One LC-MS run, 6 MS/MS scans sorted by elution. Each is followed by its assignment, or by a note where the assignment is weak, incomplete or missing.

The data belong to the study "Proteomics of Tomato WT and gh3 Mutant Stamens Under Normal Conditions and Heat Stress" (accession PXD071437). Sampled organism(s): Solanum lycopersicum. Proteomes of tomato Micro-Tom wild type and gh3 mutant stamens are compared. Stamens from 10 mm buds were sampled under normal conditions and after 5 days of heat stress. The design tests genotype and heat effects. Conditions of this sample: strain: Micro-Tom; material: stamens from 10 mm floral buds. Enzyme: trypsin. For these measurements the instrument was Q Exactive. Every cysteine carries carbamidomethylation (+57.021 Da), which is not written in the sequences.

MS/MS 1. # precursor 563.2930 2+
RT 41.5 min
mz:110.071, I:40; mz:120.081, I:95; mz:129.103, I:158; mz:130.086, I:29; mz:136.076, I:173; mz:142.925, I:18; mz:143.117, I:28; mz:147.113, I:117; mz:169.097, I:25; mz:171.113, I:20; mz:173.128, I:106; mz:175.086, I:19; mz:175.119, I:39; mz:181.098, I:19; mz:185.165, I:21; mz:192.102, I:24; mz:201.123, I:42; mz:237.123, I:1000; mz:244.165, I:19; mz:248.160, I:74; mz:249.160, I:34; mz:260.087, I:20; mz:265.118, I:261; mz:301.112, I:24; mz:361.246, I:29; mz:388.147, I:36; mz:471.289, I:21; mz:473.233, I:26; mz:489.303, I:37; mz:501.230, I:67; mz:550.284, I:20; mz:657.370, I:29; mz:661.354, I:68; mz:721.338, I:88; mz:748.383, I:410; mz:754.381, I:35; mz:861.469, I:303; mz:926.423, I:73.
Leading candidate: TYISGDQLTK 0.99
Modified residues: none
Calculated mass: 1124.5714 Da
Measured neutral mass: 1124.571 Da
Residues the ladder does not order: T1-Y2, G5-D6
Labelled peaks:
147.113,y1 +K
248.160,y2 +T
361.246,y3 +L
489.303,y4 +Q
661.354,y6 +GD
748.383,y7 +S
861.469,y8 +I
265.118,b2 +TY
129.103,y1-H2O
130.086,y1-NH3
471.289,y4-H2O
237.123,a2
173.128,internal-IS-CO
201.123,internal-IS
260.087,internal-SGD
301.112,internal-GDQ
388.147,internal-SGDQ
136.076,immonium Y

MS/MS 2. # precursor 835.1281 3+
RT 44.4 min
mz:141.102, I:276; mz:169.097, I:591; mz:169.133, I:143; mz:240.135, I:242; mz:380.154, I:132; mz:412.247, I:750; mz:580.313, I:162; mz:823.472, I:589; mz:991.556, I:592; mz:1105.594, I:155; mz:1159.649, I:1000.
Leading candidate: LAQGPGEKPVQPAAPAPAPAATAPPAK 0.60
Measured neutral mass: 2502.362 Da
Labelled peaks:
823.472,y9
991.556,y11 +PA
1159.649,y13 +PA
1105.594,b11
141.102,internal-PA-CO
169.097,internal-PA
240.135,internal-PAA

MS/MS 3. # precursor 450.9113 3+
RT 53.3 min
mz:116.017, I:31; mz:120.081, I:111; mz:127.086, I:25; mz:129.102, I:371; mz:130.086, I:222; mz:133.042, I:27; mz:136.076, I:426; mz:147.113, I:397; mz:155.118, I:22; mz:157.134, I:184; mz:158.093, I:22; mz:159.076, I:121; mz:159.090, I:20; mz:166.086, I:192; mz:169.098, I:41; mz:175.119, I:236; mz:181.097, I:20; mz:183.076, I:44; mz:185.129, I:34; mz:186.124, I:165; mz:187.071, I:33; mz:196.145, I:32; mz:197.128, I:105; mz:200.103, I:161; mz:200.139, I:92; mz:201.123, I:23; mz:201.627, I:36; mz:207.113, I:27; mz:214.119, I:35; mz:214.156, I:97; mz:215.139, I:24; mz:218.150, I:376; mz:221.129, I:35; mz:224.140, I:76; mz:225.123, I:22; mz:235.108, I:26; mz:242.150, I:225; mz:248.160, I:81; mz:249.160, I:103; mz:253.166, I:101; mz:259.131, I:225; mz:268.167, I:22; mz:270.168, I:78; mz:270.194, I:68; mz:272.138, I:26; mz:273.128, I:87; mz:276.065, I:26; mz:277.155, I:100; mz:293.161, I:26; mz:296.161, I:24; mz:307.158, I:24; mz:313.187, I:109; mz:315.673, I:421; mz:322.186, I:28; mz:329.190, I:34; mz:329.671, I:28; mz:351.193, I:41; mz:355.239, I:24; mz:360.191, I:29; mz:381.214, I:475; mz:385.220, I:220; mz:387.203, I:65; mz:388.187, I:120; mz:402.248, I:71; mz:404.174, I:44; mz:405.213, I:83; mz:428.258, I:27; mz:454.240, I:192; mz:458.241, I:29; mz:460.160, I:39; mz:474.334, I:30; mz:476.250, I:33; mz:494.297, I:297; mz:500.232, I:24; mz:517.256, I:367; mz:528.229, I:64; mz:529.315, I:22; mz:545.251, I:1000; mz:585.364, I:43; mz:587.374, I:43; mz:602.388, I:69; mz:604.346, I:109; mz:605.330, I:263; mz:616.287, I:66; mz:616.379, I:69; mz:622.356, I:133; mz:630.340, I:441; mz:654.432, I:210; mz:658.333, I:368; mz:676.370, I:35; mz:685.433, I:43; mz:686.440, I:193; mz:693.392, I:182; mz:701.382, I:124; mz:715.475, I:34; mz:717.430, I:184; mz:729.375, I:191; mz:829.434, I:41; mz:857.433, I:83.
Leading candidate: IRDCLAQLYAK 0.99
Modified residues: only the fixed ones
Calculated mass: 1349.7126 Da
Measured neutral mass: 1349.712 Da
Residues the ladder does not order: I1-R2
Labelled peaks:
147.113,y1 +K
218.150,y2 +A
381.214,y3 +Y
494.297,y4 +L
622.356,y5 +Q
693.392,y6 +A
270.194,b2 +IR
385.220,b3 +D
545.251,b4 +C
273.128,b4 2+
658.333,b5 +L
329.671,b5 2+
729.375,b6 +A
857.433,b7 +Q
129.102,y1-H2O
130.086,y1-NH3
200.139,y2-H2O
201.123,y2-NH3
605.330,y5-NH3
676.370,y6-NH3
253.166,b2-NH3
127.086,b2-NH3 2+
528.229,b4-NH3
517.256,a4
630.340,a5
829.434,a7
157.134,internal-LA-CO
185.129,internal-LA
200.103,internal-AQ
207.113,internal-YA-CO
214.156,internal-QL-CO
235.108,internal-YA
242.150,internal-QL
249.160,internal-LY-CO
276.065,internal-DC
277.155,internal-LY
313.187,internal-LAQ
405.213,internal-QLY
476.250,internal-AQLY
133.042,immonium C(cam)
136.076,immonium Y

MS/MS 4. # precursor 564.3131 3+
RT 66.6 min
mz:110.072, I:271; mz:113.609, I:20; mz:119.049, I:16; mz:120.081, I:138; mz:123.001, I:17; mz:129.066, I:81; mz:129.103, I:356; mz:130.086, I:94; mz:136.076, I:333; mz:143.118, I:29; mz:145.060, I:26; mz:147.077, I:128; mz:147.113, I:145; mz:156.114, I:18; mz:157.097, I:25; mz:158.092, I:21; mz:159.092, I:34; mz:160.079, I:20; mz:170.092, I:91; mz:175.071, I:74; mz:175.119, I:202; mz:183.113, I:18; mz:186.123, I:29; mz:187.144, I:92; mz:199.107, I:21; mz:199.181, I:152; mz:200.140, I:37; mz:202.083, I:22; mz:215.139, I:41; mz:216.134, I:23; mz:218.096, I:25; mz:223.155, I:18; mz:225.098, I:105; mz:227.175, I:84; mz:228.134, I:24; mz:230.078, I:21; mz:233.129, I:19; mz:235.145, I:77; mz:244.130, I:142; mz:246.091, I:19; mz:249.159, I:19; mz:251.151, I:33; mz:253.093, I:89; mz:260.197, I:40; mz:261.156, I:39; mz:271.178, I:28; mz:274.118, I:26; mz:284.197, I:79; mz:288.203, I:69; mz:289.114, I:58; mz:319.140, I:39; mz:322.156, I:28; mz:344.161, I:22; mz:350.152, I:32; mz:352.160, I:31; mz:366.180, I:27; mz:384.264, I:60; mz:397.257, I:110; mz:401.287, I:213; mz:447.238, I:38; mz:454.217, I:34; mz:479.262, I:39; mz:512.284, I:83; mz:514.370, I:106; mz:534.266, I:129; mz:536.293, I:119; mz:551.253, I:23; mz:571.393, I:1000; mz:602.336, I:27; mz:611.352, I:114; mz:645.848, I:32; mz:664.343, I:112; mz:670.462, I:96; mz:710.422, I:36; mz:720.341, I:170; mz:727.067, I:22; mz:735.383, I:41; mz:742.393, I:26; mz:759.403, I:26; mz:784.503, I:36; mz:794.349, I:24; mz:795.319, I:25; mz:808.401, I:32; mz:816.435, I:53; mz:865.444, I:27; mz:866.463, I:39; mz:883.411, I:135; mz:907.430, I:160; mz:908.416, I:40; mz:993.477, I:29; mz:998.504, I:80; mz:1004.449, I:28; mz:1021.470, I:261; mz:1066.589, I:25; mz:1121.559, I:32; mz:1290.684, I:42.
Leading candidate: ILDHGQAGDNVGLLLR 0.99
Modified residues: none
Calculated mass: 1689.9162 Da
Measured neutral mass: 1689.917 Da
Residues the ladder does not order: D3-H4, G5-Q6, G8-D9
Labelled peaks:
175.119,y1 +R
288.203,y2 +L
401.287,y3 +L
514.370,y4 +L
571.393,y5 +G
670.462,y6 +V
784.503,y7 +N
227.175,b2 +IL
479.262,b4 +DH
664.343,b6 +GQ
735.383,b7 +A
907.430,b9 +GD
454.217,b9 2+
1021.470,b10 +N
158.092,y1-NH3
271.178,y2-NH3
384.264,y3-NH3
1004.449,b10-NH3
199.181,a2
993.477,a10
129.066,internal-AG
129.103,internal-VG-CO
157.097,internal-VG
202.083,internal-DN-CO
225.098,internal-DH-CO
230.078,internal-DN
253.093,internal-DH
284.197,internal-GLL
366.180,internal-LDH
110.072,immonium H

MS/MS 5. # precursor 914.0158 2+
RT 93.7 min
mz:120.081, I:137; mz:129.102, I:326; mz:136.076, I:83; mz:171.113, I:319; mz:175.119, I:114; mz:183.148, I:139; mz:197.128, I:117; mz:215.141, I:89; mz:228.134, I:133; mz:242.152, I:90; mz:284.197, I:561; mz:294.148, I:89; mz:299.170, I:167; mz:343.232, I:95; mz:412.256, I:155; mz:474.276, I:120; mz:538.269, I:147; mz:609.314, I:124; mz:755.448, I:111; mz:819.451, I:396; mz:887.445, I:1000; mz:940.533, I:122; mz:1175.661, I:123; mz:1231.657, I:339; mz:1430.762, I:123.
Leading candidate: VAILGAAGGIGQPLAMLM[+15.9949]K 0.85
Modified residues: oxidation on M18
Calculated mass: 1826.0158 Da
Measured neutral mass: 1826.017 Da
Residues the ladder does not order: V1-A2, G5-A7, G8-Q12, P13-L14, M16-L17, M18-K19
Labelled peaks:
294.148,y2 +M[+15.9949]K
538.269,y4 +ML
609.314,y5 +A
819.451,y7 +PL
1231.657,y12
1430.762,y15 +GAA
171.113,b2 +VA
284.197,b3 +I
129.102,y1-H2O
343.232,y3-CH4SO
474.276,y4-CH4SO
755.448,y7-CH4SO
940.533,y9-CH4SO
228.134,internal-GGI
242.152,internal-LGA
299.170,internal-IGQ

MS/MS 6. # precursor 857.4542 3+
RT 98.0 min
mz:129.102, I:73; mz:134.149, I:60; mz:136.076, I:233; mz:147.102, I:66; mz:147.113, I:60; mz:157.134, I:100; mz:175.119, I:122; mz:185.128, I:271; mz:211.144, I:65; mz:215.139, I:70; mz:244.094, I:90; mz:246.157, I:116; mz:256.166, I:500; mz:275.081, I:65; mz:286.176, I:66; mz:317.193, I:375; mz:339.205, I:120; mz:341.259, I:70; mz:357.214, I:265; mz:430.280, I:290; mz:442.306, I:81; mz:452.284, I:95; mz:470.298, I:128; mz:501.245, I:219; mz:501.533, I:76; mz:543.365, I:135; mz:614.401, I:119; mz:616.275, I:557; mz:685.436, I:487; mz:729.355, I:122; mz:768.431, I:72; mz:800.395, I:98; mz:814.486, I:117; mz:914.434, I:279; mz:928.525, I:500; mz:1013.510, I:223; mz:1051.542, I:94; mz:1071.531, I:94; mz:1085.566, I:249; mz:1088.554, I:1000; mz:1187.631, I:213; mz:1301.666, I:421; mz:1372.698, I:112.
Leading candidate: LAALTPGFAGADIANVCNEAALIAAR 0.98
Modified residues: only the fixed ones
Calculated mass: 2569.3323 Da
Measured neutral mass: 2569.341 Da
Residues the ladder does not order: L1-A2, L4-T5, P6-D12
Labelled peaks:
175.119,y1 +R
246.157,y2 +A
317.193,y3 +A
430.280,y4 +I
543.365,y5 +L
614.401,y6 +A
685.436,y7 +A
814.486,y8 +E
928.525,y9 +N
1088.554,y10 +C
1187.631,y11 +V
1301.666,y12 +N
1372.698,y13 +A
185.128,b2 +LA
256.166,b3 +A
470.298,b5 +LT
1085.566,b12
1071.531,y10-NH3
452.284,b5-H2O
157.134,a2
442.306,a5
215.139,internal-LT
244.094,internal-NE
275.081,internal-CN
286.176,internal-ALT
357.214,internal-AALT
501.245,internal-PGFAGA